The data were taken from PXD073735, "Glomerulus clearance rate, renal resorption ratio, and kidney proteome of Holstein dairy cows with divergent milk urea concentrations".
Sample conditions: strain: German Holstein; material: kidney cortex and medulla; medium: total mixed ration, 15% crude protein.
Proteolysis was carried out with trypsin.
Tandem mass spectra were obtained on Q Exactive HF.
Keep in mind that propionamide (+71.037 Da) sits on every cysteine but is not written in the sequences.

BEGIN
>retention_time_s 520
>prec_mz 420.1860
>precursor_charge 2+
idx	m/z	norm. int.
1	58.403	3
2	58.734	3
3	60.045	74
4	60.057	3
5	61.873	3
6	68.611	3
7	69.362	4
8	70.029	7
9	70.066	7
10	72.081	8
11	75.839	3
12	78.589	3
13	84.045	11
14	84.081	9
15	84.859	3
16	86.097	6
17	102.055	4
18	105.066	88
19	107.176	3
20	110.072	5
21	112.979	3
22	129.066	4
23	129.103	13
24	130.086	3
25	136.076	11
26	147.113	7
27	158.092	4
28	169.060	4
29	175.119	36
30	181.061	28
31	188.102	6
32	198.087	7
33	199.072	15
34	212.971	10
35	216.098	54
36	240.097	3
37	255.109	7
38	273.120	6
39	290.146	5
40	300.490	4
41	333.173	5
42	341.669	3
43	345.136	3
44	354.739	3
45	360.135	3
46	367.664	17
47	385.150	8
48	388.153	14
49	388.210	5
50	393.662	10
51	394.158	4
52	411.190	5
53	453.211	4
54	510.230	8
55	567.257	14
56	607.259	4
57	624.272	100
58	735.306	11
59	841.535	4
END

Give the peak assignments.
175.119 y1 +R, 290.146 y2 +D, 453.211 y3 +Y, 510.230 y4 +G, 567.257 y5 +G, 624.272 y6 +G, 216.098 b2 +SQ, 273.120 b3 +G, 158.092 y1-NH3, 735.306 y7-NH3, 367.664 y7-H2O²⁺, 198.087 b2-H2O, 199.072 b2-NH3, 255.109 b3-H2O, 60.045 a1, 188.102 a2, 84.045 immonium Q-NH3, 136.076 immonium Y

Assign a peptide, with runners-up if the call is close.
SQGGGYDR
Certainty: confident

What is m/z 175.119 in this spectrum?
m/z 175.119 is labelled y1, which refers to the last residue (R), charge 1+.

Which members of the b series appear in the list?
b2 and b3.

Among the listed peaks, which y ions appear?
y1, y2, y3, y4, y5 and y6.